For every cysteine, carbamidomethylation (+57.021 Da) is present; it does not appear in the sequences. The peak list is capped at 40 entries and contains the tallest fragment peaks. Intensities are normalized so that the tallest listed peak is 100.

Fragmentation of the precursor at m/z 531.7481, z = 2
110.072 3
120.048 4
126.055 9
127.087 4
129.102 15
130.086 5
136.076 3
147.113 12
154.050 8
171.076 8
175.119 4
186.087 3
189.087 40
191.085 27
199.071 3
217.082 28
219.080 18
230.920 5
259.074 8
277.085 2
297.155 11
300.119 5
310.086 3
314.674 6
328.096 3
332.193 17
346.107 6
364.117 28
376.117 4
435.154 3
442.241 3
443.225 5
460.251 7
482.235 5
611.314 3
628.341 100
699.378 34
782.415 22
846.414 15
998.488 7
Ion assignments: 129.10 y1-H2O+ | 130.09 y1-NH3+ | 147.11 y1+ | 186.09 QG internal | 189.09 a2+ | 191.09 M[Oxidation]A-CO internal | 199.07 b2-H2O+ | 217.08 b2+ | 219.08 M[Oxidation]A internal | 259.07 EM[Oxidation]-H2O internal | 277.09 EM[Oxidation] internal | 297.16 PAQ internal | 300.12 b3-CH4SO+ | 314.67 y6++ | 332.19 y3+ | 346.11 b3-H2O+ | 364.12 b3+ | 435.15 b4+ | 442.24 y4-H2O+ | 443.23 y4-NH3+ | 460.25 y4+ | 482.24 PAQGQ internal | 611.31 y6-NH3+ | 628.34 y6+ | 699.38 y7+ | 782.42 y8-CH4SO+ | 846.41 y8+
Rank 1: SEM[Oxidation]APAQGQK
Match confidence: firm
Calculated monoisotopic mass: 1061.4812 Da
Cleavages seen: 6 of 9
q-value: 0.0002
Source protein: Ribosome-binding protein 1 (Rrbp1, Q99PL5)
Location: 803-812
Protein's organism: Mus musculus

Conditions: Sample origin: Mus musculus. enzyme=trypsin. Which instrument? Q Exactive HF. Processing: isotope clusters collapsed and converted to charge 1; other peaks left as measured.